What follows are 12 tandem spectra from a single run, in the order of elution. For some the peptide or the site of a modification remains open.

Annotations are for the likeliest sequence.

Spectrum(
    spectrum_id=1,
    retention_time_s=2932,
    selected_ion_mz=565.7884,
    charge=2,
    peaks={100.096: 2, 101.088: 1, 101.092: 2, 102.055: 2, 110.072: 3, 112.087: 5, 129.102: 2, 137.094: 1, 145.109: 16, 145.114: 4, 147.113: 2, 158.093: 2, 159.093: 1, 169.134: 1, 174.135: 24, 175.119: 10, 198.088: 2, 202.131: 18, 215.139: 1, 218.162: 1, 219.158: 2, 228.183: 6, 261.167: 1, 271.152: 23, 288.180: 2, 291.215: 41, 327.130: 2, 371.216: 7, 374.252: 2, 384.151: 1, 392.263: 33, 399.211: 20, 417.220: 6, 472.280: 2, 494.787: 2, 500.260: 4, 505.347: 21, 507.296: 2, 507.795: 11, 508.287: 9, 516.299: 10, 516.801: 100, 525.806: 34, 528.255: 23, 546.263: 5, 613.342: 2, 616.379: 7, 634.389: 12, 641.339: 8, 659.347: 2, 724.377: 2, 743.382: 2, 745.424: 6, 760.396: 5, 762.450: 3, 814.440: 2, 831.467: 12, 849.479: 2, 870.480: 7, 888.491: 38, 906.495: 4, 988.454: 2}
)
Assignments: 291.22 y1 +K[iTRAQ4plex], 392.26 y2 +T, 505.35 y3 +L, 634.39 y4 +E, 762.45 y5 +Q, 202.13 b1 +[iTRAQ4plex]-G, 374.25 y2-H2O, 616.38 y4-H2O, 745.42 y5-NH3, 831.47 y6-H3PO4, 271.15 b2-H3PO4, 399.21 b3-H3PO4, 528.26 b4-H3PO4, 641.34 b5-H3PO4, 174.14 a1, 516.80 parent-H3PO4++, 215.14 LT internal, 102.06 imm E, 145.11 cleaved tag
Possible sequences:
#1 [iTRAQ4plex]-GS[Phospho]QELTK[iTRAQ4plex]: almost certain, 99%
Share of listed intensity explained: 63%
Precursor neutral mass: 1129.562 Da
Residues whose order the peaks leave open: none

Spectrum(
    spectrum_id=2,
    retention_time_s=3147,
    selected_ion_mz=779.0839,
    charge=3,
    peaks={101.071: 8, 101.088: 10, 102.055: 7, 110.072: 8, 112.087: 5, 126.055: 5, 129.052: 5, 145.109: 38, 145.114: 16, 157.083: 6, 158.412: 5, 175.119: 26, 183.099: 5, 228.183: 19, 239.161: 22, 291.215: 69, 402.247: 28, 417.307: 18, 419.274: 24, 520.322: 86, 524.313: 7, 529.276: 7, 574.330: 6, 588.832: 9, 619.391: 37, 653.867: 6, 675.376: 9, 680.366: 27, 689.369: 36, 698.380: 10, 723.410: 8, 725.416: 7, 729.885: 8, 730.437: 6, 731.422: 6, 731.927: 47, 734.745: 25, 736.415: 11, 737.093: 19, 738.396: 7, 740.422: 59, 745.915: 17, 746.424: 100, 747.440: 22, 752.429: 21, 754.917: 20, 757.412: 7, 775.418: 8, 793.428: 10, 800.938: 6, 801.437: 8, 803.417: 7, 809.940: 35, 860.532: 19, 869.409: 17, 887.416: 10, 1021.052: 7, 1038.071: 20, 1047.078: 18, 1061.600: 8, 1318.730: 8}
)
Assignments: 291.22 y1 +K[iTRAQ4plex], 419.27 y2 +Q, 520.32 y3 +T, 619.39 y4 +V, 860.53 y6 +LQ, 1061.60 y8 +SN, 731.93 y10++ +K[iTRAQ4plex]E, 417.31 b1 +[iTRAQ4plex]-K[iTRAQ4plex], 402.25 y2-NH3, 723.41 y10-NH3++, 775.42 b5-H3PO4, 524.31 b6-H3PO4++, 588.83 b7-H3PO4++, 689.37 b9-H3PO4++, 745.92 b10-H3PO4++, 809.94 b11-H3PO4++, 746.42 parent-H3PO4+++, 101.07 imm Q, 102.06 imm E, 145.11 cleaved tag
Possible sequences:
#1 [iTRAQ4plex]-K[iTRAQ4plex]SS[Phospho]SDK[iTRAQ4plex]ESNLQVTQK[iTRAQ4plex]: about even, 40%
#2 [iTRAQ4plex]-K[iTRAQ4plex]S[Phospho]SSDK[iTRAQ4plex]ESNLQVTQK[iTRAQ4plex]: less likely, 35%
#3 [iTRAQ4plex]-K[iTRAQ4plex]SSS[Phospho]DK[iTRAQ4plex]ESNLQVTQK[iTRAQ4plex]: less likely, 20%
Precursor neutral mass: 2334.230 Da

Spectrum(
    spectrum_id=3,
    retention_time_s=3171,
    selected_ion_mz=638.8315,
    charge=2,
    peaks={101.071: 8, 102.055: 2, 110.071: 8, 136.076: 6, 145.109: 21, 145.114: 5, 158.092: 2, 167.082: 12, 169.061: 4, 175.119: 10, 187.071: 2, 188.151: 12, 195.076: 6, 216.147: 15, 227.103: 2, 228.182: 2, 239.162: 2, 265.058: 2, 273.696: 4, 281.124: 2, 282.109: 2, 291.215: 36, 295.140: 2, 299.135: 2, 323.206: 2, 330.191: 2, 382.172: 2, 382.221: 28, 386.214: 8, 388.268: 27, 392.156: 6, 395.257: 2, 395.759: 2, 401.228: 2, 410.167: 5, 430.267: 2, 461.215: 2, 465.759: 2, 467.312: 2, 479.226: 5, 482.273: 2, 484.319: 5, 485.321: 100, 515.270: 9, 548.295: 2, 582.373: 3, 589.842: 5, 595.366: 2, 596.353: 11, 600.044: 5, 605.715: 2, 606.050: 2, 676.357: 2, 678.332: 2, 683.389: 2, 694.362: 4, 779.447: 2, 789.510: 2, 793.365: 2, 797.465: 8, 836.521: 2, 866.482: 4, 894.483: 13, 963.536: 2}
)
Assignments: 291.22 y1 +K[iTRAQ4plex], 388.27 y2 +P, 485.32 y3 +P, 797.47 y6 +PSQ, 216.15 b1 +[iTRAQ4plex]-A, 467.31 y3-H2O, 595.37 y4-H2O, 596.35 y4-NH3, 683.39 y5-NH3, 779.45 y6-H2O, 866.48 y7-H3PO4, 963.54 y8-H3PO4, 482.27 y8-H3PO4++, 382.22 b3-H3PO4, 694.36 b6-H3PO4, 188.15 a1, 589.84 parent-H3PO4++, 265.06 PS[Phospho] internal, 101.07 imm Q, 145.11 cleaved tag
Possible sequences:
#1 [iTRAQ4plex]-APS[Phospho]PSQPPK[iTRAQ4plex]: almost certain, 99%
Share of listed intensity explained: 64%
Precursor neutral mass: 1275.648 Da
Residues whose order the peaks leave open: P2-S3, P4-Q6

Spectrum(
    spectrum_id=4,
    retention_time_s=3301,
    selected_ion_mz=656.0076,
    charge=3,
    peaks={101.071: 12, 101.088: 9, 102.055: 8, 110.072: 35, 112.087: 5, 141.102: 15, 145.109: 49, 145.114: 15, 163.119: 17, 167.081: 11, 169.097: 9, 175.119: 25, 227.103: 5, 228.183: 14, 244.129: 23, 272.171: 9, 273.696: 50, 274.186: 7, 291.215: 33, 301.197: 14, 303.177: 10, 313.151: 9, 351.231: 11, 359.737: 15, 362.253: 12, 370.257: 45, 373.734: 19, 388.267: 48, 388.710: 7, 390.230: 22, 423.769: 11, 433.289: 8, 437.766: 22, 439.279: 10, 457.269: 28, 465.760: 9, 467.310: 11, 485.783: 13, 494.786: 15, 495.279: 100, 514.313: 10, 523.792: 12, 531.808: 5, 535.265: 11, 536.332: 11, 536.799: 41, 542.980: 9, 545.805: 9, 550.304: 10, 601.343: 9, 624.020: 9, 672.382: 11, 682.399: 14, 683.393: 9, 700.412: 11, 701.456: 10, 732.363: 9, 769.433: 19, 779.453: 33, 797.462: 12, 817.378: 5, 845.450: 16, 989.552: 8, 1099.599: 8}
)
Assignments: 291.22 y1 +K[iTRAQ4plex], 388.27 y2 +P, 701.46 b5, 351.23 b5++, 457.27 b7++ +PD, 485.78 b8++ +G, 1099.60 b9 +E, 550.30 b9++, 274.19 y1-NH3, 370.26 y2-H2O, 514.31 y4-H3PO4, 601.34 y5-H3PO4, 672.38 y6-H3PO4, 769.43 y7-H3PO4, 102.06 imm E, 145.11 cleaved tag
Possible sequences:
#1 [iTRAQ4plex]-K[iTRAQ4plex]GLGGPDGEPASGS[Phospho]PK[iTRAQ4plex]: highly likely, 95%
Share of listed intensity explained: 29%
Precursor neutral mass: 1965.001 Da
Residues whose order the peaks leave open: K1-G5, P6-D7, P10-S14

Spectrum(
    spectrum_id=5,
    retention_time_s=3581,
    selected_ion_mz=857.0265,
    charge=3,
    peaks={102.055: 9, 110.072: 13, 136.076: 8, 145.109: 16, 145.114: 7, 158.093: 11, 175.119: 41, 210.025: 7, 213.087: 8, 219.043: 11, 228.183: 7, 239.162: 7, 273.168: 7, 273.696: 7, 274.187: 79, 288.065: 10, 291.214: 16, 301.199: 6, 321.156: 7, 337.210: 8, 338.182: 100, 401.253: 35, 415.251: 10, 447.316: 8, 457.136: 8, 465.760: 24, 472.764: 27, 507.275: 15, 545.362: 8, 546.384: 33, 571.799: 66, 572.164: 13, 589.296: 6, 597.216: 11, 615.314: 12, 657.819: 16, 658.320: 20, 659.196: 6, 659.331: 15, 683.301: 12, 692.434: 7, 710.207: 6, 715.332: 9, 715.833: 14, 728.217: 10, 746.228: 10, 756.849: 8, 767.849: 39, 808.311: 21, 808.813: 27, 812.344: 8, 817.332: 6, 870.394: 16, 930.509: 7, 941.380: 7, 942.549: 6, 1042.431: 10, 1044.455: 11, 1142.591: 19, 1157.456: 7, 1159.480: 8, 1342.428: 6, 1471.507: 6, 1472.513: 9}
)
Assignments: 175.12 y1 +R, 338.18 y2 +Y, 683.30 y5 +TED, 812.34 y6 +E, 941.38 y7 +E, 1042.43 y8 +T, 1157.46 y9 +D, 273.17 b1 +[iTRAQ4plex]-Q, 545.36 b2 +K[iTRAQ4plex], 692.43 b3 +F, 415.25 b4++ +H, 472.76 b5++ +D, 158.09 y1-NH3, 321.16 y2-NH3, 507.28 b6-H3PO4++, 1142.59 b7-H3PO4, 571.80 b7-H3PO4++, 657.82 b9-H3PO4++, 715.33 b10-H3PO4++, 102.06 imm E, 110.07 imm H, 136.08 imm Y, 145.11 cleaved tag, 658.32 b9-H3PO4++ M+1, 715.83 b10-H3PO4++ M+1
Possible sequences:
#1 [iTRAQ4plex]-QK[iTRAQ4plex]FHDS[Phospho]EGDDTEETEDYR: almost certain, 99%
Share of listed intensity explained: 46%
Precursor neutral mass: 2568.058 Da
Residues whose order the peaks leave open: S6-D9, T14-D16

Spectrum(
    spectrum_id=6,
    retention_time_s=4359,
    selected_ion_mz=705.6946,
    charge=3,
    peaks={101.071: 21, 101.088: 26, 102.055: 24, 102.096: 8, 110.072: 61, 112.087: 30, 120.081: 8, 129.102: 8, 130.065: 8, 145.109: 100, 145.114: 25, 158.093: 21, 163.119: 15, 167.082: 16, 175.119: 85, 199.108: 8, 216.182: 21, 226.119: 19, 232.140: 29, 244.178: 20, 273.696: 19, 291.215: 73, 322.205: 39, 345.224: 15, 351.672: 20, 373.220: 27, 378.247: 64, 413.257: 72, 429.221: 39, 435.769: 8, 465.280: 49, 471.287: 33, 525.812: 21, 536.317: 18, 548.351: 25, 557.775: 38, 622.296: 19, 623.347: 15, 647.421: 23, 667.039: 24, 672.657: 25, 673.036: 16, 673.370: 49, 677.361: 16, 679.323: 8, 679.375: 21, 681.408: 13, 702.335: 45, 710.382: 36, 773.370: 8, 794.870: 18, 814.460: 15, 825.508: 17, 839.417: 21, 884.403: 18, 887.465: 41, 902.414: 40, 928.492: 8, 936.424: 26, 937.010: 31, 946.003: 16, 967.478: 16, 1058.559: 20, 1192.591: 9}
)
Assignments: 291.22 y1 +K[iTRAQ4plex], 378.25 y2 +S, 465.28 y3 +S, 536.32 y4 +A, 623.35 y5 +S, 710.38 y6 +S, 839.42 y7 +E, 967.48 y8 +Q, 1192.59 y10 +PQ, 244.18 b1 +[iTRAQ4plex]-V, 322.21 b5++, 887.47 y16-H3PO4++, 825.51 b7-H3PO4, 413.26 b7-H3PO4++, 525.81 b9-H3PO4++, 216.18 a1, 673.04 parent-H3PO4+++, 101.07 imm Q, 102.06 imm E, 112.09 imm R-NH3, 145.11 cleaved tag
Possible sequences:
#1 [iTRAQ4plex]-VSVGRLS[Phospho]PQQESSASSK[iTRAQ4plex]: almost certain, 98%
Share of listed intensity explained: 42%
Precursor neutral mass: 2114.062 Da
Residues whose order the peaks leave open: S2-R5, L6-S7, P8-Q9

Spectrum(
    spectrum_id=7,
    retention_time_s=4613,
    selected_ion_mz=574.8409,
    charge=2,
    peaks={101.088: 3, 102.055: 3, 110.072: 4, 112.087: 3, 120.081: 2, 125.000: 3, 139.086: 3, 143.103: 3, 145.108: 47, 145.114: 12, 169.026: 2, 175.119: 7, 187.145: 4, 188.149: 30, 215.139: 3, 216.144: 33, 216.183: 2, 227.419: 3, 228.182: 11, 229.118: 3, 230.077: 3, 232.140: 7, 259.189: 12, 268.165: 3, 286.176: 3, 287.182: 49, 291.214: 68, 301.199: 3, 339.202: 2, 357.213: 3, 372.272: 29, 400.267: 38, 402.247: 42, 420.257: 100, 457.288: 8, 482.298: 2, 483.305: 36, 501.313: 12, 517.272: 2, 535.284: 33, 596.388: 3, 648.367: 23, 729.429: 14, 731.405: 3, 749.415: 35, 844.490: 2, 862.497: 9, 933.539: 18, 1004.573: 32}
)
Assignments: 291.21 y1 +K[iTRAQ4plex], 420.26 y2 +E, 535.28 y3 +D, 648.37 y4 +I, 749.42 y5 +T, 862.50 y6 +L, 933.54 y7 +A, 216.14 b1 +[iTRAQ4plex]-A, 287.18 b2 +A, 400.27 b3 +L, 501.31 b4 +T, 729.43 b6 +ID, 402.25 y2-H2O, 517.27 y3-H2O, 731.41 y5-H2O, 844.49 y6-H2O, 483.31 b4-H2O, 596.39 b5-H2O, 188.15 a1, 259.19 a2, 372.27 a3, 187.15 LT-CO internal, 215.14 LT internal, 229.12 ID internal, 268.17 ALT-H2O internal, 286.18 ALT internal, 102.06 imm E, 145.11 cleaved tag
Possible sequences:
#1 [iTRAQ4plex]-AALTIDEK[iTRAQ4plex]: almost certain, 99%
Share of listed intensity explained: 85%
Precursor neutral mass: 1147.667 Da
Residues whose order the peaks leave open: none

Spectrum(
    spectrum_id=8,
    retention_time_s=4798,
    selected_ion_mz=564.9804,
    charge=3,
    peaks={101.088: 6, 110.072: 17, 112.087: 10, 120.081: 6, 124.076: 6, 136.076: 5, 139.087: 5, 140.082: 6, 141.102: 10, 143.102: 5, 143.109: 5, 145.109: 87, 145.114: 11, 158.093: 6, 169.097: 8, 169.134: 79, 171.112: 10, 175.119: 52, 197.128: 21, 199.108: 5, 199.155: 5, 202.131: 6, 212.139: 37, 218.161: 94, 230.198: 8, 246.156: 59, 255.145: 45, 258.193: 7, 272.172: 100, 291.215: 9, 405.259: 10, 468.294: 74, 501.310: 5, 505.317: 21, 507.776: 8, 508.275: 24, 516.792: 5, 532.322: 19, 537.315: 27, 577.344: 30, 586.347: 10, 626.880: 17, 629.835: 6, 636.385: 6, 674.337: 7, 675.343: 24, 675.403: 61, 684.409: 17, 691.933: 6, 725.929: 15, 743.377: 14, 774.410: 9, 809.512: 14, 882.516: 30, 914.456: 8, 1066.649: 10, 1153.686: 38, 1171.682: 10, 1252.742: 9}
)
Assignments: 175.12 y1 +R, 272.17 y2 +P, 468.29 y4 +PV, 246.16 b1 +[iTRAQ4plex]-T, 158.09 y1-NH3, 255.15 y2-NH3, 537.32 y5-H3PO4, 809.51 y6-H3PO4, 405.26 y6-H3PO4++, 505.32 y8-H3PO4++, 1066.65 y9-H3PO4, 1153.69 y10-H3PO4, 577.34 y10-H3PO4++, 1252.74 y11-H3PO4, 626.88 y11-H3PO4++, 675.40 y12-H3PO4++, 218.16 a1, 532.32 parent-H3PO4+++, 169.13 PV-CO internal, 197.13 PV internal, 112.09 imm R-NH3, 145.11 cleaved tag
Possible sequences:
#1 [iTRAQ4plex]-TPVSGSLK[iTRAQ4plex]S[Phospho]PVPR: almost certain, 98%
Share of listed intensity explained: 70%
Precursor neutral mass: 1691.919 Da
Residues whose order the peaks leave open: P2-S9, P10-V11

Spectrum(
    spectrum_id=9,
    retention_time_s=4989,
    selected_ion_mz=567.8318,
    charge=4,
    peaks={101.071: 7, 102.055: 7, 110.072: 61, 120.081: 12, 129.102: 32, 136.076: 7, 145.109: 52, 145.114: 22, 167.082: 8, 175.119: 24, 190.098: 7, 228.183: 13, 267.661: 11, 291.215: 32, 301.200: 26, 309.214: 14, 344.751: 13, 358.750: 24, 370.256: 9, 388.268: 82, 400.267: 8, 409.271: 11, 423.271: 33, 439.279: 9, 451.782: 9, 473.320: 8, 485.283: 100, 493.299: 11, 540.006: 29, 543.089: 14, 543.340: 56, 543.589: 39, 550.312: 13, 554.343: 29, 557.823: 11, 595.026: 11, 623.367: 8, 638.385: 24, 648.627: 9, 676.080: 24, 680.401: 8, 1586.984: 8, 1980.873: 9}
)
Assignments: 291.22 y1 +K[iTRAQ4plex], 388.27 y2 +P, 309.21 b3++ +[iTRAQ4plex]-ISK[iTRAQ4plex], 358.75 b4++ +V, 423.27 b5++ +E, 451.78 b6++ +G, 623.37 b9++ +TEI, 370.26 y2-H2O, 554.34 y4-H3PO4, 493.30 b7-H2O++, 557.82 b8-H2O++, 543.34 parent-H3PO4++++, 102.06 imm E, 145.11 cleaved tag, 543.59 parent-H3PO4++++ M+1
Possible sequences:
#1 [iTRAQ4plex]-ISK[iTRAQ4plex]VEGTEIVK[iTRAQ4plex]PS[Phospho]PK[iTRAQ4plex]: highly likely, 85%
#2 [iTRAQ4plex]-ISK[iTRAQ4plex]VEGT[Phospho]EIVK[iTRAQ4plex]PSPK[iTRAQ4plex]: less likely, 10%
Share of listed intensity explained: 44%
Precursor neutral mass: 2267.298 Da
Residues whose order the peaks leave open: I1-K3, T7-I9, V10-S13

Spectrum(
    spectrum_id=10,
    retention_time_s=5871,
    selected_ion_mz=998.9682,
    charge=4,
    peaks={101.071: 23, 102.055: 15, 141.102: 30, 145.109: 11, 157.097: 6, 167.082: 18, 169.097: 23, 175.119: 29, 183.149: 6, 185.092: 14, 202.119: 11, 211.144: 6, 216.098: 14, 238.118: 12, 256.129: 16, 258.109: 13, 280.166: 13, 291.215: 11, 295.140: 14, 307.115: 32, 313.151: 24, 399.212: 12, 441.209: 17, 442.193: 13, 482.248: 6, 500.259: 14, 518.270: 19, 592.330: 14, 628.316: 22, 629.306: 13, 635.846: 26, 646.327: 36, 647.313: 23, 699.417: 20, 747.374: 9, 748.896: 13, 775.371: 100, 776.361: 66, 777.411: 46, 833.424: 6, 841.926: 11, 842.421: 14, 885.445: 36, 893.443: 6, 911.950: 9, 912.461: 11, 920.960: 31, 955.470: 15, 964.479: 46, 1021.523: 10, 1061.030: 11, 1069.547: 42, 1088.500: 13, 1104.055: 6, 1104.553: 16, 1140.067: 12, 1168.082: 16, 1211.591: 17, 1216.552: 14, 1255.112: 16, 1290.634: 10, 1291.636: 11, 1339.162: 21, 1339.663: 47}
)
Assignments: 175.12 y1 +R, 699.42 y7, 592.33 y12++, 635.85 y13++ +S, 748.90 y15++ +PE, 777.41 y16++ +G, 841.93 y17++ +E, 885.45 y18++ +S, 920.96 y19++ +A, 964.48 y20++ +S, 1069.55 y22++ +PL, 833.42 y17-NH3++, 911.95 y19-H2O++, 955.47 y20-H2O++, 1061.03 y22-NH3++, 1104.06 y23-H3PO4++, 1168.08 y25-H3PO4++, 1211.59 y26-H3PO4++, 1255.11 y27-H3PO4++, 1290.63 y28-H3PO4++, 1339.16 y29-H3PO4++, 216.10 SGA internal, 238.12 PAS-H2O internal, 256.13 PAS internal, 295.14 PSQ-H2O internal, 313.15 PSQ internal, 441.21 PSQQ internal, 442.19 QEPS internal, 101.07 imm Q, 102.06 imm E, 145.11 cleaved tag, 842.42 y17++ M+1, 1339.66 y29-H3PO4++ M+1
Possible sequences:
#1 [iTRAQ4plex]-TSSTQEPSQQPASSGAS[Phospho]PLSASEGPESPGSSRPSVAGLR: more likely than not, 75%
Precursor neutral mass: 3991.844 Da

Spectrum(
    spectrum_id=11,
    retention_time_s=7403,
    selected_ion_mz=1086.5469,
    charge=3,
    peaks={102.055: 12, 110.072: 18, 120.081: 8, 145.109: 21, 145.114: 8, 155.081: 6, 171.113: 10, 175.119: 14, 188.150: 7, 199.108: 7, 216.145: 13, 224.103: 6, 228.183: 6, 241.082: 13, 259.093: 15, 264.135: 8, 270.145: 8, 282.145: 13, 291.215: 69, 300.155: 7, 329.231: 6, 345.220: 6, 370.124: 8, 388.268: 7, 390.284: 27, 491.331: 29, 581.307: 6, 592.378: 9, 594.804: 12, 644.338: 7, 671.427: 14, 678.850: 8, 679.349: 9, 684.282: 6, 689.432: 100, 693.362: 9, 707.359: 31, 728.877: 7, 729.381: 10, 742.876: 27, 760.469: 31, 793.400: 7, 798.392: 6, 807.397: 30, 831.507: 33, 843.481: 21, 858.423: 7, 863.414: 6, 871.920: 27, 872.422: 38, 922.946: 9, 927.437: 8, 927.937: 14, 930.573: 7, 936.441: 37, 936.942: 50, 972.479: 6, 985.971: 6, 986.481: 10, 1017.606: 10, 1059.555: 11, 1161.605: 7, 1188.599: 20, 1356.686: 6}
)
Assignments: 291.22 y1 +K[iTRAQ4plex], 390.28 y2 +V, 491.33 y3 +T, 592.38 y4 +T, 689.43 y5 +P, 345.22 y5++, 760.47 y6 +A, 831.51 y7 +A, 930.57 y8 +V, 1017.61 y9 +S, 985.97 y18++, 216.15 b1 +[iTRAQ4plex]-A, 329.23 b2 +I, 671.43 b5 +SVR, 843.48 b7 +GD, 1059.56 b9 +SE, 1188.60 b10 +E, 594.80 b10++, 644.34 b11++ +V, 1356.69 b12-H3PO4, 678.85 b12-H3PO4++, 707.36 b13-H3PO4++, 742.88 b14-H3PO4++, 807.40 b15-H3PO4++, 871.92 b16-H3PO4++, 936.44 b17-H3PO4++, 188.15 a1, 388.27 a3, 171.11 VA internal, 199.11 PT internal, 241.08 EE-H2O internal, 259.09 EE internal, 270.15 APT internal, 282.15 EVA-H2O internal, 300.16 EVA internal, 102.06 imm E, 145.11 cleaved tag, 679.35 b12-H3PO4++ M+1, 872.42 b16-H3PO4++ M+1, 936.94 b17-H3PO4++ M+1, 986.48 y18++ M+1
Possible sequences:
#1 [iTRAQ4plex]-AISVRGDSEEVS[Phospho]GAEEEVATSVAAPTTVK[iTRAQ4plex]: highly likely, 90%
Share of listed intensity explained: 81%
Precursor neutral mass: 3256.619 Da
Residues whose order the peaks leave open: S3-R5, G6-D7, S8-E9, S12-T20

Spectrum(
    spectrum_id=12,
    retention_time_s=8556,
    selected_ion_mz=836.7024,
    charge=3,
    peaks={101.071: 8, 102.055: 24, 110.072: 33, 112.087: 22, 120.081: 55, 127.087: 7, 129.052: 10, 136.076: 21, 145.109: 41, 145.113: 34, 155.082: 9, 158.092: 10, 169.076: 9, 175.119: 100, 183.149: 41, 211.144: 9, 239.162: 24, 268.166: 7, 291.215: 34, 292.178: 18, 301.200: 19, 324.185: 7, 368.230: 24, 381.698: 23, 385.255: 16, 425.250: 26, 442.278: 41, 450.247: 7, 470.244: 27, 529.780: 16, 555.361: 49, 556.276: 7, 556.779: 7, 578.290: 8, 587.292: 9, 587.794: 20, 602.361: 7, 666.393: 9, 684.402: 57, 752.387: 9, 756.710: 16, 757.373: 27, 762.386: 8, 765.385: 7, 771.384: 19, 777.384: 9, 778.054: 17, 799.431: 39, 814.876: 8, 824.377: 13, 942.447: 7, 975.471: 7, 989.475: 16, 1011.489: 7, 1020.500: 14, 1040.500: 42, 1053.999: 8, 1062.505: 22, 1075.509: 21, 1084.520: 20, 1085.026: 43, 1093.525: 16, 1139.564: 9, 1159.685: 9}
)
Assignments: 175.12 y1 +R, 385.26 y3 +PI, 442.28 y4 +G, 555.36 y5 +L, 684.40 y6 +E, 799.43 y7 +D, 292.18 b1 +[iTRAQ4plex]-F, 450.25 b3 +AS, 158.09 y1-NH3, 368.23 y3-NH3, 425.25 y4-NH3, 666.39 y6-H2O, 1040.50 y10-H3PO4, 1139.56 y11-H3PO4, 752.39 b5-NH3, 470.24 b7-H3PO4++, 587.29 b9-H3PO4++, 127.09 GP-CO internal, 155.08 GP internal, 183.15 PI-CO internal, 211.14 PI internal, 268.17 LGP internal, 102.06 imm E, 112.09 imm R-NH3, 120.08 imm F, 136.08 imm Y, 145.11 cleaved tag
Possible sequences:
#1 [iTRAQ4plex]-FASYRTS[Phospho]FSVGS[Phospho]DDELGPIR: about even, 60%
#2 [iTRAQ4plex]-FASYRT[Phospho]SFSVGS[Phospho]DDELGPIR: less likely, 35%
Precursor neutral mass: 2507.085 Da

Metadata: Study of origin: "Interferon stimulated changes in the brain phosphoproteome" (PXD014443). This one is from Mus musculus. The sample: material: primary astrocytes; extract: singly phosphorylated peptides; fraction: 2. Proteins were proteolysed with trypsin. Source instrument: Q Exactive.